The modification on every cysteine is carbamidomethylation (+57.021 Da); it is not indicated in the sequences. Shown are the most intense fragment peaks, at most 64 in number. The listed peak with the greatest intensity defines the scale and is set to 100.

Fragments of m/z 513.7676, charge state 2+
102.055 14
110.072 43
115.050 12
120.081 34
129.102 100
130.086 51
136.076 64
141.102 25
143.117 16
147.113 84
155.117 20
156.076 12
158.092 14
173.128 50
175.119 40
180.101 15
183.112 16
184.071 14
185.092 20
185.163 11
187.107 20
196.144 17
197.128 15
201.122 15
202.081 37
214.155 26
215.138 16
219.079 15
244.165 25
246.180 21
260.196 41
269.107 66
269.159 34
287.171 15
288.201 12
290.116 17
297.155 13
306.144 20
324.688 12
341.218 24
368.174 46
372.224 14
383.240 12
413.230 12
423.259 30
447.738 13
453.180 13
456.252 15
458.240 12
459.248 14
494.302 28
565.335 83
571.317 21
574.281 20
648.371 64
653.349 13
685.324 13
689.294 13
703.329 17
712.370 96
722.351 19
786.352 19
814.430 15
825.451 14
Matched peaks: b2 = 115.050, y1-H2O = 129.102, y1-NH3 = 130.086, imm(Y) = 136.076, y1 = 147.113, b3-H2O = 184.071, b3 = 202.081, y2 = 260.196, internal M[+15.9949]AA = 290.116, b4-H2O = 297.155, internal AAY = 306.144, y7++ = 413.230, y3 = 423.259, y8-H2O++ = 447.738, internal M[+15.9949]AAY = 453.180, y4 = 494.302, y5 = 565.335, y6-CH4SO = 648.371, y6 = 712.370, y7 = 825.451
Candidate sequences:
* GGSLM[+15.9949]AAYLK - 99%
Calculated mass: 1025.5216 Da
Mass error: -0.9 ppm
Explained intensity: 47%
Backbone bonds with an ion: 8 of 9
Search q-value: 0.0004
Source protein: Sodium/myo-inositol cotransporter 2 (Slc5a11, Q8K0E3)
Protein's organism: Mus musculus
Measured neutral mass: 1025.521 Da
Residues whose order the peaks leave open: none

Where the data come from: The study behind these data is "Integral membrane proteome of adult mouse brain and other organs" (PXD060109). Sample: Mus musculus. Recorded for this sample: genotype: wild type; material: kidney; extract: integral membrane fraction (carbonate-extracted); time: adult. Protease used: trypsin.